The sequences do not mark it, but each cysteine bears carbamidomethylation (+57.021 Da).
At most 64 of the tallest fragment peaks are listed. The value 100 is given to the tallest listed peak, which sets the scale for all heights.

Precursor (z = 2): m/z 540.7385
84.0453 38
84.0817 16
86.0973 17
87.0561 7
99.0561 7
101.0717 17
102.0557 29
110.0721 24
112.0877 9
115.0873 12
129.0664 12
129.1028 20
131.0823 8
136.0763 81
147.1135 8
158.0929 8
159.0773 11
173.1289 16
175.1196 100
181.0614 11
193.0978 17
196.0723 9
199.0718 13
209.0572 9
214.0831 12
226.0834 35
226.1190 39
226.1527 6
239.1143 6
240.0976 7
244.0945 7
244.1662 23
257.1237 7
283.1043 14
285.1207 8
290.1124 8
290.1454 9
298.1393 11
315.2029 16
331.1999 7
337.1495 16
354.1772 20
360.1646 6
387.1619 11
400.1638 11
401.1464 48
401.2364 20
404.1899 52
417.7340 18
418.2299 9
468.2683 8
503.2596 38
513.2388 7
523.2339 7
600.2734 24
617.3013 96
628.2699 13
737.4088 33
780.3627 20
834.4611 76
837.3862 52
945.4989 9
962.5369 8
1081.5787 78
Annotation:
175.1196 y1
290.1454 y2
404.1899 y3
503.2596 y4
617.3013 y5
780.3627 y6
837.3862 y7
244.0945 b2
158.0929 y1-NH3
387.1619 y3-NH3
600.2734 y5-NH3
226.0834 b2-H2O
283.1043 b3-H2O
102.0557 a1
84.0453 Imm-E-H2O
87.0561 Imm-N
112.0877 Imm-R-NH3
136.0763 Imm-Y
Peptide: ENGYNVNDR, 99%
Modifications: none
Elemental formula: C43H65N15O18
Calculated monoisotopic mass: 1079.4632 Da
Precursor mass error: -0.7 ppm
Share of listed intensity explained: 45%
Backbone bonds with an ion: 7 of 8
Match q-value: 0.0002
Taxon: Streptomyces rimosus
Measured neutral mass: 1079.462 Da

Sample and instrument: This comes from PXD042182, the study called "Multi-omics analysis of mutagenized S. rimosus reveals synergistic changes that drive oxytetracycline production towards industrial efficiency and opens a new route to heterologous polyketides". Sample origin: Streptomyces rimosus subsp. rimosus. Recorded for this sample: material: cells. Protease used: trypsin. The mass spectrometer was Q Exactive HF. Multiply charged fragments may be listed at their singly charged m/z, since the data were charge-deconvoluted.